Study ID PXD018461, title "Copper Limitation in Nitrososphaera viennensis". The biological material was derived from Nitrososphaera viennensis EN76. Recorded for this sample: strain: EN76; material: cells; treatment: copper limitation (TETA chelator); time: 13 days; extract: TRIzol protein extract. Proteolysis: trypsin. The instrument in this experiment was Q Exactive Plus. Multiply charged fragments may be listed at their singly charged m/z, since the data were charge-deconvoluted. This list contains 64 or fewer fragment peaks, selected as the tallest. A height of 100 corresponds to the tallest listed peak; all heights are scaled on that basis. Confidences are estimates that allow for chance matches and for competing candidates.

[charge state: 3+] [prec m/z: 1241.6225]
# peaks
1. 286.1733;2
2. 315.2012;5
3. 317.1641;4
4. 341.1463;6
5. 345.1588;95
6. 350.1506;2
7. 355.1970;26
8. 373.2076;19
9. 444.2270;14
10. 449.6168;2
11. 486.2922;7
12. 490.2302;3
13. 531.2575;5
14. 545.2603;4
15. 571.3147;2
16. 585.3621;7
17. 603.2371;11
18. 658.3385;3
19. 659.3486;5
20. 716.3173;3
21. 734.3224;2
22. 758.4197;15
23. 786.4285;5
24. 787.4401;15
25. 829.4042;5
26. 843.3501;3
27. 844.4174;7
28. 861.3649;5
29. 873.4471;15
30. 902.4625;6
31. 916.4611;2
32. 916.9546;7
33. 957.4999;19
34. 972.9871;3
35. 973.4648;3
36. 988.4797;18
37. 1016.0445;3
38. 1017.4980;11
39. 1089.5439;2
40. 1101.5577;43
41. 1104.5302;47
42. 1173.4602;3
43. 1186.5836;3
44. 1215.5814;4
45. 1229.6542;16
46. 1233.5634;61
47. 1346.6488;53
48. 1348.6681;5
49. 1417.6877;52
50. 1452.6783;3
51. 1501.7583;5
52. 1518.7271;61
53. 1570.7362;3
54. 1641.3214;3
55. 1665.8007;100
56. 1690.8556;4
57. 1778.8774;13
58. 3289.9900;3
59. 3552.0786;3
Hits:
- NMVVSKVDDIKPENFDLIFTALESDDAMVIEPK 0.99
PTMs: none; Chemical formula: C165H264N38O55S2; Theoretical neutral mass: 3721.8471 Da; Explained intensity: 86%; Bonds covered: 22 of 32; Taxon: Nitrososphaera viennensis; Order not fixed by the main ion series: N1-V3, P12-L17, A27-M28, E31-K33
Interpreted peaks:
286.17,int(VVS)
315.20,int(VSK)
317.16,a3
341.15,int(PEN)
345.16,b3
355.20,y3-H2O
373.21,y3
444.23,b4
486.29,y4
490.23,int(NFDL)
531.26,b5
585.36,y5
603.24,int(PENFD)
659.35,b6
758.42,b7
787.44,y7
873.45,b8
902.46,y8
972.99,b17++
988.48,b9
1017.50,y9
1101.56,b10
1104.53,y10
1229.65,b11
1233.56,y11
1346.65,y12
1417.69,y13
1518.73,y14
1665.80,y15
1778.88,y16